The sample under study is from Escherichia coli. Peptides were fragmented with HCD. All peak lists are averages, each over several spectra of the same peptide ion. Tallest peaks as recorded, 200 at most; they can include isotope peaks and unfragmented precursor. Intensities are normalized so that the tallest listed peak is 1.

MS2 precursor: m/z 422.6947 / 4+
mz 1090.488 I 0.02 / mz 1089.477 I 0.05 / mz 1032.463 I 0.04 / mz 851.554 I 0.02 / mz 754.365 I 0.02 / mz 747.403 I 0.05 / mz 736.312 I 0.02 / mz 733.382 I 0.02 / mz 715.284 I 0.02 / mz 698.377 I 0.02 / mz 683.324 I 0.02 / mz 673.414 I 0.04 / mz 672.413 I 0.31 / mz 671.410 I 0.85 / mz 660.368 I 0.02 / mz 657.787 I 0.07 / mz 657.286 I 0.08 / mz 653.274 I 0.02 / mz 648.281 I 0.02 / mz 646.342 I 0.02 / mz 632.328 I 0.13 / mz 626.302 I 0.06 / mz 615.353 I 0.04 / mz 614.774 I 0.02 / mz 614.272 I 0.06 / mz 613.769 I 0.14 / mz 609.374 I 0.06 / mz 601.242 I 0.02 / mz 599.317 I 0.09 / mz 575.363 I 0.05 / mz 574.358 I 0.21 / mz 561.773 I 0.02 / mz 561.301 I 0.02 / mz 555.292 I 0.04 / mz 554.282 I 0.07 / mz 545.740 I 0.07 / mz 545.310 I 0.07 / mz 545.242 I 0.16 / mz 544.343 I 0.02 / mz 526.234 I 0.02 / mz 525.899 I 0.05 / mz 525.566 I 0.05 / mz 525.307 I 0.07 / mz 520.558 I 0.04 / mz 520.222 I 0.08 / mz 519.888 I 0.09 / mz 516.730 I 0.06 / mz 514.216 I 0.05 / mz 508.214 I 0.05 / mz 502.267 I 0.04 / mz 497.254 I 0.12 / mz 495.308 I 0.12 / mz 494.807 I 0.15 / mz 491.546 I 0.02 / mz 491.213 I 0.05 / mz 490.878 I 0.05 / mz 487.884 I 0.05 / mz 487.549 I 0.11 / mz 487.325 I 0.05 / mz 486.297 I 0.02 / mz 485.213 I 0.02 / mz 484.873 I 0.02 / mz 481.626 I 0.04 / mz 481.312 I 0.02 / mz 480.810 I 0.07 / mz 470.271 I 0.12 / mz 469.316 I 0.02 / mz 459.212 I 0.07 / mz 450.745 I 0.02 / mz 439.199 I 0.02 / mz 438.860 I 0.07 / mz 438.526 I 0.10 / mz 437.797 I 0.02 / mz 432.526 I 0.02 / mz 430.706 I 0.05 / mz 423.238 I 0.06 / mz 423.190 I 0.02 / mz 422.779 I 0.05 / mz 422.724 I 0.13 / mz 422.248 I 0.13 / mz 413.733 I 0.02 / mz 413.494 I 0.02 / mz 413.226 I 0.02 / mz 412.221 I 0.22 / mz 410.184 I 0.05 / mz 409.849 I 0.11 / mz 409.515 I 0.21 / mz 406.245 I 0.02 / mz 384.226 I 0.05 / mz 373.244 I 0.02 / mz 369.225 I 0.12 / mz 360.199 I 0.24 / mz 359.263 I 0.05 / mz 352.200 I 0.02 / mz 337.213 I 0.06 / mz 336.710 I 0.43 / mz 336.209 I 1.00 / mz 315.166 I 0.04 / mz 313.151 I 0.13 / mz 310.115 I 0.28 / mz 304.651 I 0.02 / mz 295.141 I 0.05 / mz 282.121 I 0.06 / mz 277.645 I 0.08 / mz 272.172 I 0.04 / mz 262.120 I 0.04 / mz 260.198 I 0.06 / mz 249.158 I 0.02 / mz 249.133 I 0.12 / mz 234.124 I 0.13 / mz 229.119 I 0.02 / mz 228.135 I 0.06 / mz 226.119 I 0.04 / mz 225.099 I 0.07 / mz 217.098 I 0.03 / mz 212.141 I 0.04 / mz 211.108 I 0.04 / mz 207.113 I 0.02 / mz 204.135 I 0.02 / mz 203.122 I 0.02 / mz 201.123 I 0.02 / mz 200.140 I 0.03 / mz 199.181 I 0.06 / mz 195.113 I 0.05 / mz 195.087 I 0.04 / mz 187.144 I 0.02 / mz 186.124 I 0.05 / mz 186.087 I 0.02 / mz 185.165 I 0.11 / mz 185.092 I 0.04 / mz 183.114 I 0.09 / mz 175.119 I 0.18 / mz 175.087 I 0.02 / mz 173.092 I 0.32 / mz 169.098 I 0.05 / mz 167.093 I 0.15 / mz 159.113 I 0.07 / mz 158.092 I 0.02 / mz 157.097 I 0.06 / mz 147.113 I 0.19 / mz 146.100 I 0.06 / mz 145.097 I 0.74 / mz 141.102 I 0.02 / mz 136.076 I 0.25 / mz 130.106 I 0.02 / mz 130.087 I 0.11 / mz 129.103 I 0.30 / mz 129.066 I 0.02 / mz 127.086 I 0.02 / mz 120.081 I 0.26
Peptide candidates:
1) LNFSHGDYAEH(cam)GQR [uncertain, 55%]
2) LNFSHGD(cam)YAEHGQR [outside chance, 30%]
3) LNFSHGDYAE(cam)HGQR [outside chance, 10%]
Source protein: Pyruvate kinase I (pykF, P0AD61); Residues: 33-46; Organism: Escherichia coli
Peaks accounted for for the first candidate: 310.115 (internal-HGD); 120.081 (imm F); 136.076 (imm Y); 360.199 (y(3)); 409.515 (y(10)^3+); 175.119 (y(1)); 545.242 (y(9)^2+); 613.769 (y(10)^2+); 409.849 (y(10)^3+ iso1); 487.549 (y(12)^3+); 438.526 (y(11)^3+); 277.645 (y(4)^2+); 657.286 (y(11)^2+); 438.860 (y(11)^3+ iso1); 459.212 (y(7)^2+); 554.282 (y(4)); 545.740 (y(9)^2+ iso1); 657.787 (y(11)^2+ iso1); 228.135 (b(2)); 614.272 (y(10)^2+ iso1); 516.730 (y(8)^2+); 282.121 (internal-SHG); 525.566 (y(13)^3+); 525.899 (y(13)^3+ iso1); 1089.477 (y(9)); 508.214 (y(8)-NH3^2+); 487.884 (y(12)^3+ iso1); 410.184 (y(10)^3+ iso2); 1032.463 (y(8)); 211.108 (b(2)-NH3); 555.292 (y(4) iso1); 200.140 (a(2)); 614.774 (y(10)^2+ iso2); 683.324 (y(5)); 648.281 (y(11)-H2O^2+); 158.092 (y(1)-NH3); 1090.488 (y(9) iso1); 439.199 (y(11)^3+ iso2); 526.234 (y(13)^3+ iso2); 754.365 (y(6))